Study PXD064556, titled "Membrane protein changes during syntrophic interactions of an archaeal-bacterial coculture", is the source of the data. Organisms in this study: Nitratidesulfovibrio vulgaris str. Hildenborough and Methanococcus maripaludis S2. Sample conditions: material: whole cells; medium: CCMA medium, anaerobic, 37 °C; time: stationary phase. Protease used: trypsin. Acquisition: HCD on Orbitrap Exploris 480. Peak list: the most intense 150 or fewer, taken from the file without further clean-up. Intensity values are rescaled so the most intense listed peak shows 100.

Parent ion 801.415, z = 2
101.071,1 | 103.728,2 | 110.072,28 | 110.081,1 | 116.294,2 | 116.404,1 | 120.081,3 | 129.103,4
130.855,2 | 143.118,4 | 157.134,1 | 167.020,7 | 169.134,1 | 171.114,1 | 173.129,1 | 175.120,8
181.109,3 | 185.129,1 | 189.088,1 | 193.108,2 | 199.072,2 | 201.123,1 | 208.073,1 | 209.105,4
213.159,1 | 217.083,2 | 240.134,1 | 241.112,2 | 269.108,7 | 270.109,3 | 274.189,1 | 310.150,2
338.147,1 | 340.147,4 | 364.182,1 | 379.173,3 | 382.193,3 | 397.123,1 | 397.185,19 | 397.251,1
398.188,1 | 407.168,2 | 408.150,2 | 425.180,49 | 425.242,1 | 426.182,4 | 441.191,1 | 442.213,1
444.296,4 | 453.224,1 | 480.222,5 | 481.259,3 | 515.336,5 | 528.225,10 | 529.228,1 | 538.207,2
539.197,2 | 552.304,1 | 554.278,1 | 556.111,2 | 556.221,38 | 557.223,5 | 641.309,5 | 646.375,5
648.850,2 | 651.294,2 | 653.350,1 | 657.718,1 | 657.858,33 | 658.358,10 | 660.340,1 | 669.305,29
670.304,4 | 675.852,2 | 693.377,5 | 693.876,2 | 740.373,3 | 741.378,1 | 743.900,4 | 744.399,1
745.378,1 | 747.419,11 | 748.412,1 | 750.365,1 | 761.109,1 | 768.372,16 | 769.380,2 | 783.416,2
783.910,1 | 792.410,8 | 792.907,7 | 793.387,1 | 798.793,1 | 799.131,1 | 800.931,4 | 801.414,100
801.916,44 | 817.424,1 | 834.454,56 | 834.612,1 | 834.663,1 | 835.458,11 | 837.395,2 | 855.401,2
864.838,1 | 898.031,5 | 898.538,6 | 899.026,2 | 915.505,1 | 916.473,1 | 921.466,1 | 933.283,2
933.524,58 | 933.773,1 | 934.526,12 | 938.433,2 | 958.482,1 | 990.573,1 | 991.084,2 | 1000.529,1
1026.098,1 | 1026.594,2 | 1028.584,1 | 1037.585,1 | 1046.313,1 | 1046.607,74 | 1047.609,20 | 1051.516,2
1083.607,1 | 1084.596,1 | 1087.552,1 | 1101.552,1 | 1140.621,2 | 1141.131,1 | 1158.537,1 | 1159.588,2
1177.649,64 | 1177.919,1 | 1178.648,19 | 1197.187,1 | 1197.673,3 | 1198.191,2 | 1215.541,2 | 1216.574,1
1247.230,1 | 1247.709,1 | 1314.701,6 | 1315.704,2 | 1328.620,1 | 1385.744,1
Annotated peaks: imm. H 110.072 | internal GL-CO 143.118 | internal GL 171.114 | y1 175.120 | internal AH-CO 181.109 | a2 189.088 | b2-H2O 199.072 | internal AH 209.105 | internal LV 213.159 | b2 217.083 | internal HM-CO 241.112 | internal HM 269.108 | internal HM isotope 270.109 | y2 274.189 | internal TAH 310.150 | internal AHM 340.147 | internal HML 382.193 | a4 397.185 | a4 isotope 398.188 | b4-H2O 407.168 | b4 425.180 | b4 isotope 426.182 | internal TAHM 441.191 | y4 444.296 | internal HMLV 481.259 | y5 515.336 | a5 528.225 | a5 isotope 529.228 | b5-H2O 538.207 | b5 556.221 | b5 isotope 557.223 | a6 641.309 | y6 646.375 | y12-H2O^2 648.850 | b6-H2O 651.294 | y12^2 657.858 | y12^2 isotope 658.358 | b6 669.305 | b6 isotope 670.304 | y13^2 693.377 | y13^2 isotope 693.876 | y14^2 743.900 | y14^2 isotope 744.399 | y7 747.419 | b7-H2O 750.365 | b7 768.372 | b7 isotope 769.380 | prec-H2O^2 792.410 | prec-H2O^2 isotope 792.907 | prec^2 801.414 | prec^2 isotope 801.916 | y8-NH3 817.424 | y8 834.454 | y8 isotope 835.458 | b8-H2O 837.395 | b8 855.401 | y9-H2O 915.505 | y9 933.524 | y9 isotope 934.526 | y10 1046.607 | y10 isotope 1047.609 | b11 1158.537 | y11 1177.649 | y11 isotope 1178.648 | y12 1314.701 | y12 isotope 1315.704 | y13 1385.744
Ranked matches:
1. DTAHMLVSTMAGLVR, probability 0.99
Modifications: none
Formula: C67H116N20O21S2
Calculated mass: 1600.8065 Da
Bonds covered: 13 of 14
Protein match: Transcriptional regulator, TetR family (DVU_2582, Q728M1)
Protein positions: 152-166
Protein's organism: Nitratidesulfovibrio vulgaris
Precursor neutral mass: 1600.815 Da
Stretches of unproven order: G12-L13